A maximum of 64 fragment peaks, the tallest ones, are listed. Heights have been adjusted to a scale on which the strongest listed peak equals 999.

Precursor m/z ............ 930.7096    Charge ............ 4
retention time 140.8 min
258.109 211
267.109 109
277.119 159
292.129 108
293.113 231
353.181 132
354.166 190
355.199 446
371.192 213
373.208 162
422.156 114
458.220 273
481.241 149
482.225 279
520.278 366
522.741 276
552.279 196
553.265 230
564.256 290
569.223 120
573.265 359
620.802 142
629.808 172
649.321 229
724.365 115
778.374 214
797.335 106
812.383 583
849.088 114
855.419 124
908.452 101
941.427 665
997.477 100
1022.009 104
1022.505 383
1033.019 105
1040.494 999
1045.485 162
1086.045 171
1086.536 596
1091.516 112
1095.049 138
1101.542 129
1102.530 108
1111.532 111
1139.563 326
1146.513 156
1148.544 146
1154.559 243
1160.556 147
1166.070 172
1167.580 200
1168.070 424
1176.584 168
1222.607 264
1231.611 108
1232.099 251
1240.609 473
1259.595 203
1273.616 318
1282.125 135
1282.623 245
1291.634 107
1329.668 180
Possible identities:
  QIEQAPEHETLLEASRLDQYQTVVEYEFEPK: 0.99
Modified residues: none | Calculated mass: 3718.8003 Da | Explained intensity: 83% | Backbone bonds with an ion: 16 of 30 | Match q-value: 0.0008 | From protein: Vitellogenin-6 (vit-6, P18948) | Protein positions: 1205-1235 | Measured neutral mass: 3718.809 Da | Residues whose order the peaks leave open: Q1-E3, Q4-E9, T10-L11, A14-S15, R16-Q19, E29-K31
Peak labels:
258.109  int(EQ)
267.109  int(EH)
277.119  int(EF)
292.129  int(QY)
293.113  int(EY)
353.181  b3-H2O
354.166  b3-NH3
355.199  y3-H2O
371.192  b3
373.208  y3
422.156  int(EYE)
458.220  b8-H2O++
481.241  b4-H2O
482.225  b4-NH3
520.278  y4
522.741  b9-H2O++
552.279  b5-H2O
553.265  b5-NH3
569.223  int(EYEF)
573.265  b10-H2O++
629.808  b11-H2O++
649.321  y5
778.374  b7-H2O
812.383  y6
908.452  b16-NH3++
941.427  y7
1022.009  b18-H2O++
1022.505  y16++
1040.494  y8
1086.045  b19-H2O++
1086.536  b19-NH3++
1095.049  b19++
1101.542  y18++
1139.563  y9
1146.513  b10-NH3
1166.070  y19++
1167.580  b20-H2O++
1168.070  b20-NH3++
1176.584  b20++
1222.607  y20++
1231.611  b21-H2O++
1232.099  b21-NH3++
1240.609  y10
1259.595  b11-NH3
1282.125  b22-H2O++
1282.623  b22-NH3++
1329.668  y22++

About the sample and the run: Organisms in this study: Caenorhabditis elegans and Homo sapiens. Peptides were produced with trypsin as the protease. Which instrument and fragmentation? Q Exactive HF and HCD.